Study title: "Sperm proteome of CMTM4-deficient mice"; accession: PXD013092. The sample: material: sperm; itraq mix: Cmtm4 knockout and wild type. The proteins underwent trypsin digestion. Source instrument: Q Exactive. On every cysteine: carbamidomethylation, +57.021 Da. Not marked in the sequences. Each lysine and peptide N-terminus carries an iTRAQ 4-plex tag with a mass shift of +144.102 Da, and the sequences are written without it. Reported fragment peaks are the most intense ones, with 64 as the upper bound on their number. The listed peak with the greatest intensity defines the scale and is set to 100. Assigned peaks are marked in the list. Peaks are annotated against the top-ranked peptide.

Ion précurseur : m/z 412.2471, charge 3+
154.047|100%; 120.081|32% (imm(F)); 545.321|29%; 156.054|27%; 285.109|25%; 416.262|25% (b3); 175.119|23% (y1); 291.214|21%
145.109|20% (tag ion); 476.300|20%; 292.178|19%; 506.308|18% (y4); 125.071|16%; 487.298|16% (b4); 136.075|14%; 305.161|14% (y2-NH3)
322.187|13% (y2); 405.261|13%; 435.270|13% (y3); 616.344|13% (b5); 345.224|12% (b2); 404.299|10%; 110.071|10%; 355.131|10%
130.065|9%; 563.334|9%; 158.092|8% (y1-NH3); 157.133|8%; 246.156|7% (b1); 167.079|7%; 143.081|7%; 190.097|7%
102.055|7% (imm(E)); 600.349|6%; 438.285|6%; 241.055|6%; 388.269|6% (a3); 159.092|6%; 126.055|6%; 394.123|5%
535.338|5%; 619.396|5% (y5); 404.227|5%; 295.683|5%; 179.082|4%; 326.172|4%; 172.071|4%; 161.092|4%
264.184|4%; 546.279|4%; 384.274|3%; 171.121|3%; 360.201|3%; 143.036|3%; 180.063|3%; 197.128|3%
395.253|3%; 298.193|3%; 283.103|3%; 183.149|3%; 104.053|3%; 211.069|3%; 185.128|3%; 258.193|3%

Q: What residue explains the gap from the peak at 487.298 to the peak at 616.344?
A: Between the peaks lies a gap of 129.046, matching glutamate (E), for which the residue mass is 129.043.

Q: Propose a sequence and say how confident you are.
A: TVAAELAIFR [very high, 99%]